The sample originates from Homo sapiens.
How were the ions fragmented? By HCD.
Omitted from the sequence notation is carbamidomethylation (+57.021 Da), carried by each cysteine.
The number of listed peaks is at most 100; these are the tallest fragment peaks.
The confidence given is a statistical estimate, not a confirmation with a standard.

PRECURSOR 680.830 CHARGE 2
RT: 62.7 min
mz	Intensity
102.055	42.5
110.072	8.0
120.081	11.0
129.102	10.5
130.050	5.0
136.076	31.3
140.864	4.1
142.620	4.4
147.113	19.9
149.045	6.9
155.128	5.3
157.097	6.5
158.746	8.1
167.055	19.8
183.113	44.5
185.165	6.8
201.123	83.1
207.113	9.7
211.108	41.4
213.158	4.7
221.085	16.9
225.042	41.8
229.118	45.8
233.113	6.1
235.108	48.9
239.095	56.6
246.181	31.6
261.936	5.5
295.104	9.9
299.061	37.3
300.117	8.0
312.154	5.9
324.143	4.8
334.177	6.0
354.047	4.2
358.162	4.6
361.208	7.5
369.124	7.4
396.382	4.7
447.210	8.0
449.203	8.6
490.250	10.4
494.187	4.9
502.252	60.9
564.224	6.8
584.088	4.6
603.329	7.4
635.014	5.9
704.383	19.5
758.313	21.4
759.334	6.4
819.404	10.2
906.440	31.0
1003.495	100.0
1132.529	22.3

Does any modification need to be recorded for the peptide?
Yes - deamidation on N10.

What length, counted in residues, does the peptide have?
Residues: 12.

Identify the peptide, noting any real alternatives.
1. EVEPSDTIEN(deam)VK, probability 0.99

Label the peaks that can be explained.
147.113: y1 +K | 246.181: y2 +V | 361.208: y3 +N(deam) | 490.250: y4 +E | 603.329: y5 +I | 704.383: y6 +T | 819.404: y7 +D | 906.440: y8 +S | 1003.495: y9 +P | 502.252: y9(2+) | 1132.529: y10 +E | 229.118: b2 +EV | 358.162: b3 +E | 758.313: b7 | 129.102: y1-18 | 211.108: b2-18 | 102.055: a1 | 201.123: a2 | 300.117: int PSD

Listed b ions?
b2, b3 and b7.

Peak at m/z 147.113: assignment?
Ion y1 is the peak at m/z 147.113: the last residue (K), charge 1+.

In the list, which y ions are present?
y1, y2, y3, y4, y5, y6, y7, y8, y9 and y10.